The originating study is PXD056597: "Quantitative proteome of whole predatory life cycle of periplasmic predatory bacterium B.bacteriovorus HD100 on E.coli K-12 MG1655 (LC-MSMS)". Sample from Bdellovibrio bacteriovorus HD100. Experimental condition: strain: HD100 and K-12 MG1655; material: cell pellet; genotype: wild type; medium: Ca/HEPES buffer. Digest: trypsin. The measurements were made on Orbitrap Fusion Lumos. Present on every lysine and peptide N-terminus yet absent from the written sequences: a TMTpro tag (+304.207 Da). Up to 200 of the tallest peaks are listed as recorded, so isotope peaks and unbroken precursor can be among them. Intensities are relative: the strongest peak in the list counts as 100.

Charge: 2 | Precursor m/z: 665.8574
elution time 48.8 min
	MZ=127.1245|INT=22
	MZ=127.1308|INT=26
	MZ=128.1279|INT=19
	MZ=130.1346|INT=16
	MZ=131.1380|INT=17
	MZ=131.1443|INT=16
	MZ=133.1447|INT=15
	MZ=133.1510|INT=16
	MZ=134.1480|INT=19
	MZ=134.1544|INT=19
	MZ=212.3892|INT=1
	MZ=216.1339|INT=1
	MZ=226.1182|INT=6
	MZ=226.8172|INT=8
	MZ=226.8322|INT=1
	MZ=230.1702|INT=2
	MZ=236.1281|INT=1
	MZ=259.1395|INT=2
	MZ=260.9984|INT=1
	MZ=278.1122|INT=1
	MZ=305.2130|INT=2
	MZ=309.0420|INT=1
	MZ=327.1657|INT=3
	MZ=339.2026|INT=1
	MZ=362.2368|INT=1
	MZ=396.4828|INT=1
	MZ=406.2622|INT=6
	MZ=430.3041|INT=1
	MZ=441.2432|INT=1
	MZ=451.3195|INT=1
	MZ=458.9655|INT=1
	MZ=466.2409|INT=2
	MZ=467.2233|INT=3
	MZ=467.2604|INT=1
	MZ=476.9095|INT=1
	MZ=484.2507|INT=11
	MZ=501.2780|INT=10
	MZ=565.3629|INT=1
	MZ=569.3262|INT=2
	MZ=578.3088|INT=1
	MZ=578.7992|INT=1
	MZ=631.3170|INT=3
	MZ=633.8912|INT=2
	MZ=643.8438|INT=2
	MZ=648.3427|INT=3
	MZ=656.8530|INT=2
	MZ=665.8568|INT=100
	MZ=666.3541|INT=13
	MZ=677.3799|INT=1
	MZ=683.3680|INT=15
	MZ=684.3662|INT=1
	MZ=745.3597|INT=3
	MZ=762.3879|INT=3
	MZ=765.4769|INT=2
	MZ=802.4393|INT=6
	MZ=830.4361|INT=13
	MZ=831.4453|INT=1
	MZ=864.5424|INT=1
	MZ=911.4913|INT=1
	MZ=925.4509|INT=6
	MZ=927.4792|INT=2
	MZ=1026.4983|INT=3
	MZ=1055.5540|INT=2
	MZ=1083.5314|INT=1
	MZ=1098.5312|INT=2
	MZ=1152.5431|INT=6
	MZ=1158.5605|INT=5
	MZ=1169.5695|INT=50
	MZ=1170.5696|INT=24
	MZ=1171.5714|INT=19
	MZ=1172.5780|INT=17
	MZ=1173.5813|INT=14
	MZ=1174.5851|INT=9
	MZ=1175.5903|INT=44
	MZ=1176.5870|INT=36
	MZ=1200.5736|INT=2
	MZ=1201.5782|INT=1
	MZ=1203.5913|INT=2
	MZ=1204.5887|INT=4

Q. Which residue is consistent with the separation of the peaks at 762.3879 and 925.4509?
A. gap=163.0630; residue=tyrosine (Y); residue mass=163.0633

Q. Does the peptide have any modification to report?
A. No, none.

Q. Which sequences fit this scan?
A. TYNFPQTR
Probability correct: 99%
Lower-ranked matches: none

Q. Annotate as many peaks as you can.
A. 501.2780 -> y4, 648.3427 -> y5, 762.3879 -> y6, 925.4509 -> y7, 406.2622 -> b1, 569.3262 -> b2, 683.3680 -> b3, 830.4361 -> b4, 1055.5540 -> b6, 259.1395 -> y2-17, 484.2507 -> y4-17, 631.3170 -> y5-17, 745.3597 -> y6-17, 802.4393 -> a4, 656.8530 -> prec-18^2+, 665.8568 -> prec^2+, 327.1657 -> internal PQT, 305.2130 -> whole tag, 127.1245 -> reporter, 127.1308 -> reporter, 128.1279 -> reporter, 130.1346 -> reporter, 131.1380 -> reporter, 131.1443 -> reporter, 133.1447 -> reporter, 133.1510 -> reporter, 134.1480 -> reporter, 134.1544 -> reporter, 666.3541 -> prec^2+ iso1, 684.3662 -> b3 iso1, 831.4453 -> b4 iso1

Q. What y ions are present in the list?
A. y4, y5, y6 and y7.